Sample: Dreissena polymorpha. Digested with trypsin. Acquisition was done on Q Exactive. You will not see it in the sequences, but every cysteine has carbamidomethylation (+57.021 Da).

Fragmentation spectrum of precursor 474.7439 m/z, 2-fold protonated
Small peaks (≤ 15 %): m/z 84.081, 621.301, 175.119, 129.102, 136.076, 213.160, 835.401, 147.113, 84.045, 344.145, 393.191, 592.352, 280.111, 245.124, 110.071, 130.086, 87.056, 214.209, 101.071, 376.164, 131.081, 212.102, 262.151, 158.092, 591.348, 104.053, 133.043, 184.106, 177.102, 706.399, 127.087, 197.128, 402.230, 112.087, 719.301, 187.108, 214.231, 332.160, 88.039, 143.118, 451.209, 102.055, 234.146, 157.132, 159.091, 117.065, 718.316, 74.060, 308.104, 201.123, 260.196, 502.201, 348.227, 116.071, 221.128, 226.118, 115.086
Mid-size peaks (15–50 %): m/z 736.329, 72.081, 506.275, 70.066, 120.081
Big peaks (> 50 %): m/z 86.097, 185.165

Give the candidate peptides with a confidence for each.
LVDDLMSR
Confidence: 0.99

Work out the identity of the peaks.
- immonium V, 72.081
- immonium L/I, 86.097
- immonium D, 88.039
- immonium M, 104.053
- immonium R-17, 112.087
- y1-17, 158.092
- y1, 175.119
- a2, 185.165
- b2, 213.160
- y2-17, 245.124
- y2, 262.151
- int(DDL), 344.145
- y3-17, 376.164
- y3, 393.191
- y4, 506.275
- y5, 621.301
- y6-18, 718.316
- y6-17, 719.301
- y6, 736.329
- y7, 835.401

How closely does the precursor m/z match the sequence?
A theoretical m/z of 474.7446 puts the error at -1.4 ppm.

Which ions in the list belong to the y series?
y1, y2, y3, y4, y5, y6 and y7.

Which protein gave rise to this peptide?
Mitochondria-eating protein C-terminal domain-containing protein (DPMN_116821, A0A9D4KNQ1), residues 83 to 90; number of other genes with the same peptide: 1.